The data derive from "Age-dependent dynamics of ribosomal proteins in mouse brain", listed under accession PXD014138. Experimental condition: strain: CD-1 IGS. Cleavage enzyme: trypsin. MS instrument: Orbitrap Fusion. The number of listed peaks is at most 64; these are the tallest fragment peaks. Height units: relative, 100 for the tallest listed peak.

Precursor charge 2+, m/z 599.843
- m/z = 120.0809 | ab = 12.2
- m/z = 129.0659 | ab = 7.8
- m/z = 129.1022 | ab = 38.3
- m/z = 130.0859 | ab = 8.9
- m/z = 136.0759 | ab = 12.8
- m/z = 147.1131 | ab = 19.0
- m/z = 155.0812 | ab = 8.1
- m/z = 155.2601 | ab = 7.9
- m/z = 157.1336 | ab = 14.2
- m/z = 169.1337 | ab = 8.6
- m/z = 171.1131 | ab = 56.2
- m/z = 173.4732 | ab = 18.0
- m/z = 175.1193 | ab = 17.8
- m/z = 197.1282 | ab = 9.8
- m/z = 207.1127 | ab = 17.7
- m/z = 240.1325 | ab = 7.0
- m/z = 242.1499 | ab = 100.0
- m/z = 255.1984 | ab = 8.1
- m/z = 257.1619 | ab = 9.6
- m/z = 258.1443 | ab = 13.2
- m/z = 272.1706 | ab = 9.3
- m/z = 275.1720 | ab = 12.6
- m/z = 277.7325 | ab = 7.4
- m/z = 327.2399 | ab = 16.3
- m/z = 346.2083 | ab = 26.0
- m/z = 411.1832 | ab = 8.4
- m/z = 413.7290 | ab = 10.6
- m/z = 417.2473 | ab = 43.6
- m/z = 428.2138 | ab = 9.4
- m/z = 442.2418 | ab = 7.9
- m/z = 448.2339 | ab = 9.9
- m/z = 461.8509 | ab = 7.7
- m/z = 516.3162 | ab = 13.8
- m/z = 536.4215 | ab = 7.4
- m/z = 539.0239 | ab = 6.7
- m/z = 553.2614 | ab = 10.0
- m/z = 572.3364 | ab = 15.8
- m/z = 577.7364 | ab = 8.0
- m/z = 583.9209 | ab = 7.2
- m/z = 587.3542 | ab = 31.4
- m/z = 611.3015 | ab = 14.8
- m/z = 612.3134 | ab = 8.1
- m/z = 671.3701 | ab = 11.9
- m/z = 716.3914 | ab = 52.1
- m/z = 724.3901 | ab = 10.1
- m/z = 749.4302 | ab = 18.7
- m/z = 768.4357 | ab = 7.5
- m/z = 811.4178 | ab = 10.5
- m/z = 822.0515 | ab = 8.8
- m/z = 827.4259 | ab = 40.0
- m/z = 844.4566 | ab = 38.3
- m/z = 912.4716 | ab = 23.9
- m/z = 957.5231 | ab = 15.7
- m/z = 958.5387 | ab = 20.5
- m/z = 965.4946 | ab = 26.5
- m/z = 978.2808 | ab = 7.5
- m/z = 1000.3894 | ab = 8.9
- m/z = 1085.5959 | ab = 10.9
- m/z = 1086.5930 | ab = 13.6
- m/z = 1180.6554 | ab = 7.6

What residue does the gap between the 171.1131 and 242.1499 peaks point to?
They sit 71.0368 apart, and that matches alanine (A) (residue mass 71.0371).

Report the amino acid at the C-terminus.
The residue is lysine (K).

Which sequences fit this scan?
LGALQEAVAAQK
Chance of being right: 99%

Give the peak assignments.
147.1131 (y1) | 275.1720 (y2) | 346.2083 (y3) | 417.2473 (y4) | 516.3162 (y5) | 587.3542 (y6) | 716.3914 (y7) | 844.4566 (y8) | 1085.5959 (y11) | 171.1131 (b2) | 242.1499 (b3) | 129.1022 (y1-H2O) | 130.0859 (y1-NH3) | 257.1619 (y2-H2O) | 258.1443 (y2-NH3) | 827.4259 (y8-NH3) | 413.7290 (y8-H2O^2) | 129.0659 (internal GA) | 428.2138 (internal QEAV) | 1086.5930 (y11 iso1)

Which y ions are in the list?
y1, y2, y3, y4, y5, y6, y7, y8 and y11.

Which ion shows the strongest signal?
The identity of the m/z 242.1499 peak is b3: the first 3 residues (LGA), charge 1+.

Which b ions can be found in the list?
b2 and b3.

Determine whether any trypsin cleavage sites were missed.
Missed cleavages: none.